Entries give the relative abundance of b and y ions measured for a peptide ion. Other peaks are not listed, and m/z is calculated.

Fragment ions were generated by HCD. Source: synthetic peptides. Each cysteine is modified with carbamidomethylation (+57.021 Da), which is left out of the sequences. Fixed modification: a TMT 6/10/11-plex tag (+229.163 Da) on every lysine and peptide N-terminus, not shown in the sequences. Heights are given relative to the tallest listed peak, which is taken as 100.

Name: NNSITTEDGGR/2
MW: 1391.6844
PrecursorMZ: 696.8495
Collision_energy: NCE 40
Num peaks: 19
175.119 24 y1
232.140 2 y2
289.162 100 y3
344.213 14 b1
404.189 13 y4
458.256 10 b2
533.231 2 y5
545.288 24 b3
634.279 4 y6
658.372 16 b4
735.327 6 y7
759.420 9 b5
848.411 4 y8
860.468 4 b6
935.443 5 y9
989.510 3 b7
1049.486 4 y10
1104.537 11 b8
1161.558 1 b9

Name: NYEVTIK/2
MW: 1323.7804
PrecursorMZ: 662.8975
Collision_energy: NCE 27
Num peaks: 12
344.213 71 b1
376.276 100 y1
489.360 23 y2
507.276 37 b2
590.407 57 y3
636.319 55 b3
689.476 46 y4
735.387 27 b4
818.518 20 y5
836.435 16 b5
949.519 16 b6
981.582 20 y6

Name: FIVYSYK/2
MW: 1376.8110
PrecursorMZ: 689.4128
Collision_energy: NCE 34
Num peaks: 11
376.276 39 y1
377.239 100 b1
490.323 92 b2
539.339 28 y2
589.391 77 b3
626.371 54 y3
752.454 31 b4
789.434 78 y4
839.486 19 b5
888.503 59 y5
1001.587 40 y6

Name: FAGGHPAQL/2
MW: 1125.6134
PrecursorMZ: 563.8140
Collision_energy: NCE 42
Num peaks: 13
132.102 3 y1
260.160 7 y2
331.198 3 y3
350.192 55 b5++
377.239 15 b1
398.719 8 b6++
428.250 6 y4
434.237 11 b7++
448.276 11 b2
498.267 2 b8++
505.297 18 b3
562.319 100 b4
699.378 46 b5

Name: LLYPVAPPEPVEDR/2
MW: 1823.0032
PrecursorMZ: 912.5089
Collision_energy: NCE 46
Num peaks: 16
175.119 37 y1
290.146 16 y2
343.254 100 b1
419.188 3 y3
421.206 3 y7++
456.338 49 b2
518.257 1 y4
615.310 23 y5
619.402 23 b3
716.454 2 b4
815.523 3 b5
841.405 4 y7
886.560 1 b6
938.458 6 y8
1009.495 2 y9
1205.616 4 y11

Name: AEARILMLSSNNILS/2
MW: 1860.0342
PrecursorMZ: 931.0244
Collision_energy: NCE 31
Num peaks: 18
219.134 2 y2
301.207 2 b1
430.250 3 b2
507.802 1 b7++
564.344 2 b8++
607.860 1 b9++
651.376 2 b10++
657.388 1 b4
708.398 13 b11++
765.419 100 b12++
770.472 1 b5
821.961 60 b13++
878.503 32 b14++
883.556 2 b6
1014.597 2 b7
1127.681 3 b8
1214.713 1 b9
1529.831 2 b12

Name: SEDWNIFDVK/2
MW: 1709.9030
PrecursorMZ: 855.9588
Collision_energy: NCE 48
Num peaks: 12
317.202 25 b1
376.276 31 y1
446.245 23 b2
475.344 34 y2
561.272 100 b3
590.371 6 y3
737.440 5 y4
747.351 12 b4
850.524 2 y5
861.394 24 b5
974.478 2 b6
1236.573 2 b8

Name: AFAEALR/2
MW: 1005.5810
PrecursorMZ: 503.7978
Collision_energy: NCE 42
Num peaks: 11
175.119 100 y1
288.203 6 y2
301.207 29 b1
359.240 32 y3
448.276 27 b2
488.283 4 y4
519.313 34 b3
559.320 6 y5
648.355 66 b4
706.388 9 y6
719.393 25 b5

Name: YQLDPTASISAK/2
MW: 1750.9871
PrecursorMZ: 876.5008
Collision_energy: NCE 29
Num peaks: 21
376.276 10 y1
393.234 12 b1
447.313 6 y2
521.292 15 b2
534.345 12 y3
634.376 10 b3
647.429 3 y4
734.461 8 y5
749.403 100 b4
805.498 5 y6
906.546 3 y7
947.504 2 b6
1003.599 87 y8
1018.541 3 b7
1105.573 4 b8
1118.625 12 y9
1218.657 5 b9
1231.710 7 y10
1305.689 2 b10
1359.768 7 y11
1376.726 3 b11

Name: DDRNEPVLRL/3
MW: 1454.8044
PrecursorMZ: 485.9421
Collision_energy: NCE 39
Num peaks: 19
132.102 8 y1
288.203 18 y2
299.208 8 y5++
308.666 43 b3++
345.197 100 b1
365.688 30 b4++
401.287 19 y3
430.209 83 b5++
460.224 43 b2
478.735 54 b6++
498.801 22 y8++
500.355 24 y4
528.270 80 b7++
556.315 53 y9++
584.812 29 b8++
597.408 100 y5
616.325 5 b3
726.451 10 y6
840.494 11 y7

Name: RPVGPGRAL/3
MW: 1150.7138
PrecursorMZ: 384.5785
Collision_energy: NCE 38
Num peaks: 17
132.102 18 y1
193.639 26 b1++
203.139 12 y2
257.161 29 y5++
285.672 3 y6++
320.211 32 b4++
359.240 3 y3
368.737 4 b5++
383.732 8 y8++
386.271 7 b1
397.248 34 b6++
416.262 38 y4
513.314 61 y5
570.336 100 y6
669.404 14 y7
766.457 37 y8
793.488 4 b6

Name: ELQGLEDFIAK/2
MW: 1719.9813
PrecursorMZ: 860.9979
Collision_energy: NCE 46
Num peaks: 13
359.213 100 b1
376.276 25 y1
447.313 25 y2
472.297 32 b2
560.397 7 y3
600.355 25 b3
657.377 25 b4
707.465 6 y4
770.461 7 b5
822.492 2 y5
899.504 4 b6
1014.531 17 b7
1161.599 2 b8

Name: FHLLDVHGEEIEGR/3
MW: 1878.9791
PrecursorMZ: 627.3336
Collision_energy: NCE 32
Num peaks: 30
175.119 15 y1
232.140 18 y2
257.652 4 b2++
314.194 6 b3++
361.183 2 y3
370.736 5 b4++
377.239 4 b1
428.250 53 b5++
463.720 65 y8++
474.267 7 y4
477.784 2 b6++
513.254 33 y9++
514.298 26 b2
546.314 8 b7++
570.768 3 y10++
574.824 10 b8++
603.310 17 y5
639.346 6 b9++
703.867 14 b10++
732.352 13 y6
740.466 9 b4
752.381 5 y13++
760.409 5 b11++
789.374 100 y7
824.930 6 b12++
855.493 65 b5
926.433 22 y8
954.561 27 b6
1140.528 7 y10
1253.612 4 y11

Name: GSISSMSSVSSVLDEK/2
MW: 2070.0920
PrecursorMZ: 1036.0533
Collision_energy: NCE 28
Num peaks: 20
376.276 31 y1
487.308 20 b3
505.318 100 y2
574.340 14 b4
620.345 21 y3
661.372 11 b5
733.429 24 y4
792.412 21 b6
879.444 12 b7
919.530 12 y6
966.476 9 b8
1006.562 33 y7
1065.545 21 b9
1105.630 13 y8
1192.662 13 y9
1239.609 11 b11
1279.694 17 y10
1451.761 16 b13
1566.788 40 b14
1584.799 14 y13